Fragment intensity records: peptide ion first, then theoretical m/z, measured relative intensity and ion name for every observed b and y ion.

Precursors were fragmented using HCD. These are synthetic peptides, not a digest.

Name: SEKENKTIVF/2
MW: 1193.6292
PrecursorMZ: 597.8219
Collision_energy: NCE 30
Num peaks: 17
166.086 71 y1
217.082 46 b2
265.155 100 y2
345.177 11 b3
409.206 21 b7(2+)
465.748 50 b8(2+)
474.219 20 b4
489.785 65 y8(2+)
515.282 78 b9(2+)
588.262 20 b5
716.357 33 b6
721.424 10 y6
817.405 22 b7
850.467 19 y7
930.489 75 b8
978.562 20 y8
1029.557 27 b9

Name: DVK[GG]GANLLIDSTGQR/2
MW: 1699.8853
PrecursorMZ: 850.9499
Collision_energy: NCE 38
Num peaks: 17
175.119 21 y1
215.103 2 b2
303.178 4 y2
360.199 9 y3
457.241 27 b3
461.247 8 y4
514.262 2 b4
548.279 92 y5
663.306 44 y6
776.390 54 y7
812.426 2 b7
889.474 55 y8
1002.558 31 y9
1116.601 38 y10
1187.638 25 y11
1244.659 100 y12
1486.797 5 y13

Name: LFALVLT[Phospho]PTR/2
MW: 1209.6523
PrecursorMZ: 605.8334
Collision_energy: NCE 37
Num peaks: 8
175.119 22 y1
261.160 100 b2
332.197 88 b3
373.219 55 y3
667.317 19 y5
766.386 20 y6
879.470 19 y7
950.507 23 y8

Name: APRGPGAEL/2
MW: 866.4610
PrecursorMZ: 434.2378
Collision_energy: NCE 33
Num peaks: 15
132.102 56 y1
169.097 2 b2
261.145 2 y2
268.651 12 b6(2+)
304.169 11 b7(2+)
325.198 10 b3
368.690 10 b8(2+)
382.220 6 b4
398.719 1 y8(2+)
479.272 1 b5
536.294 51 b6
607.331 100 b7
699.378 5 y7
736.374 84 b8
796.431 8 y8

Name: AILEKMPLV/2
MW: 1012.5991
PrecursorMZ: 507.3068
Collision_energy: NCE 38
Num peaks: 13
118.086 24 y1
185.128 66 b2
231.170 18 y2
298.213 11 b3
328.223 100 y3
427.255 11 b4
459.264 29 y4
555.350 7 b5
587.359 12 y5
686.391 33 b6
716.401 9 y6
783.443 3 b7
829.485 6 y7

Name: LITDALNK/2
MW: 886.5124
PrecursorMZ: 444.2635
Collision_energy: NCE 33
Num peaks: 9
147.113 12 y1
227.175 22 b2
261.156 42 y2
374.240 10 y3
445.277 24 y4
514.287 1 b5
560.304 10 y5
661.352 100 y6
774.436 16 y7

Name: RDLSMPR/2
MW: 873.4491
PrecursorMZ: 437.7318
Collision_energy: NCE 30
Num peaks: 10
175.119 62 y1
272.135 29 b2
272.172 20 y2
385.219 4 b3
403.212 7 y3
472.251 28 b4
490.244 16 y4
603.292 100 b5
700.345 16 b6
718.355 66 y6

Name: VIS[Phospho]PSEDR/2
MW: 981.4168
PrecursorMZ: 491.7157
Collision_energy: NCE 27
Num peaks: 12
175.119 10 y1
213.160 32 b2
290.146 9 y2
302.140 5 y5(2+)
380.158 29 b3
385.639 3 y6(2+)
419.188 4 y3
442.181 24 y7(2+)
506.221 14 y4
603.273 100 y5
770.272 77 y6
883.356 5 y7

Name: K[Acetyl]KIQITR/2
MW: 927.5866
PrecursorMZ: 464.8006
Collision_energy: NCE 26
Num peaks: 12
175.119 11 y1
276.167 8 y2
299.208 38 b2
379.748 13 y6(2+)
389.251 12 y3
412.292 16 b3
517.309 38 y4
540.350 3 b4
630.393 100 y5
653.434 5 b5
754.482 3 b6
758.488 17 y6

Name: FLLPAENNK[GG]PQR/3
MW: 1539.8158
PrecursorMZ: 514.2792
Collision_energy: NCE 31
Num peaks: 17
175.119 6 y1
200.619 2 y3(2+)
261.160 42 b2
303.178 2 y2
374.244 3 b3
400.230 34 y3
435.731 1 y6(2+)
500.252 2 y7(2+)
535.771 5 y8(2+)
584.297 100 y9(2+)
640.839 37 y10(2+)
642.368 6 y4
756.411 5 y5
870.454 7 y6
999.497 7 y7
1070.534 8 y8
1167.587 3 y9

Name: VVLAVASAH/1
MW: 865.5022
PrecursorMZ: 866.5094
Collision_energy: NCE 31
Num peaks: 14
156.077 53 y1
199.144 19 b2
227.114 28 y2
312.228 36 b3
314.146 54 y3
383.265 100 b4
385.183 74 y4
482.334 35 b5
484.251 28 y5
553.371 20 b6
555.289 22 y6
640.403 11 b7
668.373 19 y7
711.440 4 b8

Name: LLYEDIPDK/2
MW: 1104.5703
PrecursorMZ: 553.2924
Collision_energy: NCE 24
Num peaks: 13
227.175 34 b2
359.193 16 y3
390.239 3 b3
440.208 14 y7(2+)
472.277 5 y4
496.750 3 y8(2+)
519.281 1 b4
587.304 7 y5
634.308 3 b5
716.346 15 y6
747.392 2 b6
879.409 100 y7
992.494 12 y8

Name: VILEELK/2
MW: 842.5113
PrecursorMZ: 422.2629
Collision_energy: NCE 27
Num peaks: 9
147.113 3 y1
213.160 25 b2
260.197 13 y2
316.187 2 y5(2+)
372.729 2 y6(2+)
389.239 7 y3
518.282 11 y4
631.366 100 y5
744.450 17 y6